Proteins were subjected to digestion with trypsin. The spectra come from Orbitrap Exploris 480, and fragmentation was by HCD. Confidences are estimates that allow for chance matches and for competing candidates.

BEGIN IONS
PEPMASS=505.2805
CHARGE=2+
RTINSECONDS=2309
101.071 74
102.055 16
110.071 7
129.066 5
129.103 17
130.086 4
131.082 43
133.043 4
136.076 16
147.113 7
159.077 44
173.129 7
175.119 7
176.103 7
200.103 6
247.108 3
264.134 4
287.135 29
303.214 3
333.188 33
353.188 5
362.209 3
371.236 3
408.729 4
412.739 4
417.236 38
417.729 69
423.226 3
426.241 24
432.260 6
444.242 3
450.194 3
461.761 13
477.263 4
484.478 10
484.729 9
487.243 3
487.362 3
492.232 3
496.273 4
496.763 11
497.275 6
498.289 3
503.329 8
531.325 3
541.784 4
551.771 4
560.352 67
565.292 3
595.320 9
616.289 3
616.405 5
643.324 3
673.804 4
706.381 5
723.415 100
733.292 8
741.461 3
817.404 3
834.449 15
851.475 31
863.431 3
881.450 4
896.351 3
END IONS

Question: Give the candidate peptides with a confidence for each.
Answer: SAQYGSLRK
How sure: 0.90
Alternatives: none in contention

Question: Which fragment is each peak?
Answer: 101.071 imm(Q) | 129.103 y1-H2O | 130.086 y1-NH3 | 131.082 a2 | 136.076 imm(Y) | 147.113 y1 | 159.077 b2 | 200.103 int AQ | 287.135 b3 | 303.214 y2 | 362.209 y6^2+ | 417.236 y7-H2O^2+ | 417.729 y7-NH3^2+ | 426.241 y7^2+ | 450.194 b4 | 461.761 y8^2+ | 496.273 precursor-H2O^2+ | 496.763 precursor-NH3^2+ | 503.329 y4 | 560.352 y5 | 723.415 y6 | 834.449 y7-NH3 | 851.475 y7 | 863.431 b8

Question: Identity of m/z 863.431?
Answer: That's b8 at m/z 863.431, in other words the first 8 residues (SAQYGSLR), charge 1+.